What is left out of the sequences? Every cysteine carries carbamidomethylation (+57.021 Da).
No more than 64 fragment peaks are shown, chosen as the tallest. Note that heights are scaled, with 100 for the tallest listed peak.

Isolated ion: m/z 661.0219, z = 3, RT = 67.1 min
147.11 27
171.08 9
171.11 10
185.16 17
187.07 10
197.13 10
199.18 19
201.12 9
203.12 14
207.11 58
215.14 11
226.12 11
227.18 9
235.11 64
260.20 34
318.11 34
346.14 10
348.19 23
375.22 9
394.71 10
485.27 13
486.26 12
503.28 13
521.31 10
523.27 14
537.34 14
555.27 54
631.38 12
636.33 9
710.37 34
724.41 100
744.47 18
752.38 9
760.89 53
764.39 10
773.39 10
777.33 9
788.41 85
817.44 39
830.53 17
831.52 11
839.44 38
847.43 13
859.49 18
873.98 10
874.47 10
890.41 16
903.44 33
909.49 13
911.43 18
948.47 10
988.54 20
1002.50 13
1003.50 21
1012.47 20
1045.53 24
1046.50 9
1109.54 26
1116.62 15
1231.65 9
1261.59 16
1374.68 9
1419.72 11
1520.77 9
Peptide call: YAIITSTDKEDLKQDLK
Posterior probability: 99%
Formula: C87H145N21O31 | Theoretical neutral mass: 1980.0415 Da | Intensity explained: 42% | Bond coverage: 14 of 16 | Residues whose order the peaks leave open: S6-T7, D11-L12
What each peak is:
  147.11 y1
  197.13 IT-H2O internal
  199.18 II-CO internal
  207.11 a2
  215.14 IT internal
  227.18 II internal
  235.11 b2
  260.20 y2
  348.19 b3
  375.22 y3
  485.27 y4-H2O
  486.26 y4-NH3
  503.28 y4
  631.38 y5
  710.37 y12++
  752.38 y13-NH3++
  760.89 y13++
  817.44 y14++
  859.49 y7
  873.98 y15++
  909.49 y16++
  988.54 y8
  1116.62 y9
  1231.65 y10
  1419.72 y12
  1520.77 y13

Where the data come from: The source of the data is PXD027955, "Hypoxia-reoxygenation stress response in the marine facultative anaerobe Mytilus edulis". The sample comes from Mytilus edulis. Experimental condition: material: digestive gland mitochondria; extract: phosphoprotein enrichment; treatment: hypoxia-reoxygenation (10 min anoxia, 15 min reoxygenation). Cleaved with trypsin. Instrument used: Q Exactive.